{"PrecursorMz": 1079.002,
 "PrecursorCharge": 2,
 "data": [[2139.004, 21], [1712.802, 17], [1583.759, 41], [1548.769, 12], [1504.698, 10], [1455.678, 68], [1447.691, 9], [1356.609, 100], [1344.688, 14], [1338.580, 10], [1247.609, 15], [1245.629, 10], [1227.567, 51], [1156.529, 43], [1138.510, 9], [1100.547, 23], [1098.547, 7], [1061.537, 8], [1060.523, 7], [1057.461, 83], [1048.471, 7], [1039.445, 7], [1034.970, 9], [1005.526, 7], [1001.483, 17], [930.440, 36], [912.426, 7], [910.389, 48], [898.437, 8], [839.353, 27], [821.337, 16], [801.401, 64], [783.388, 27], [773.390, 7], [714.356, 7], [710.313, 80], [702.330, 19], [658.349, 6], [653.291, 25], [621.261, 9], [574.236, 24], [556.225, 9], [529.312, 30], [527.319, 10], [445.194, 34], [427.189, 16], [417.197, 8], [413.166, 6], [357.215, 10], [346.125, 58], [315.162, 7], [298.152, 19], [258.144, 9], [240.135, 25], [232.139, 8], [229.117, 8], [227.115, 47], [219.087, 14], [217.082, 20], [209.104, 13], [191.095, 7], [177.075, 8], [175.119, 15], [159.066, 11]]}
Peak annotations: 227.115 is y2+; 298.152 is y3+; 427.189 is y4+; 653.291 is y6+; 710.313 is y7+; 839.353 is y8+; 910.389 is y9+; 1057.461 is y10+; 1156.529 is y11+; 1227.567 is y12+; 1356.609 is y13+; 1455.678 is y14+; 1583.759 is y15+; 1712.802 is y16+; 217.082 is b2+; 346.125 is b3+; 445.194 is b4+; 574.236 is b5+; 702.330 is b6+; 801.401 is b7+; 930.440 is b8+; 1001.483 is b9+; 1100.547 is b10+; 1247.609 is b11+; 1447.691 is b13+; 209.104 is y2-H2O+; 821.337 is y8-H2O+; 1039.445 is y10-H2O+; 1138.510 is y11-H2O+; 783.388 is b7-H2O+; 912.426 is b8-H2O+; 417.197 is a4+; 229.117 is int(EV); 240.135 is int(EK-H2O); 258.144 is int(EK); 357.215 is int(VEK); 413.166 is int(EGPE)
Sequence: TDEVEKVEAVFAEGPEEAHA
ID confidence: 0.99
Elemental formula: C93H141N23O36 | Calculated monoisotopic mass: 2155.9910 Da | Bond coverage: 16 of 19 | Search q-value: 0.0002 | Source protein: Trk system potassium uptake protein TrkA (trkA1, A0ABY3YXW0) | Species: Streptomyces rimosus | Stretches of unproven order: T1-D2, P15-E16, H19-A20

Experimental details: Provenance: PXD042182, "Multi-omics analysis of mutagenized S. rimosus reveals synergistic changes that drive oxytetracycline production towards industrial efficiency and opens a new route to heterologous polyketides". The material is from Streptomyces rimosus subsp. rimosus. Sample details: material: cells. The peptides result from digestion with trypsin. Acquisition was done on Q Exactive HF. Multiply charged fragments may be listed at their singly charged m/z, since the data were charge-deconvoluted.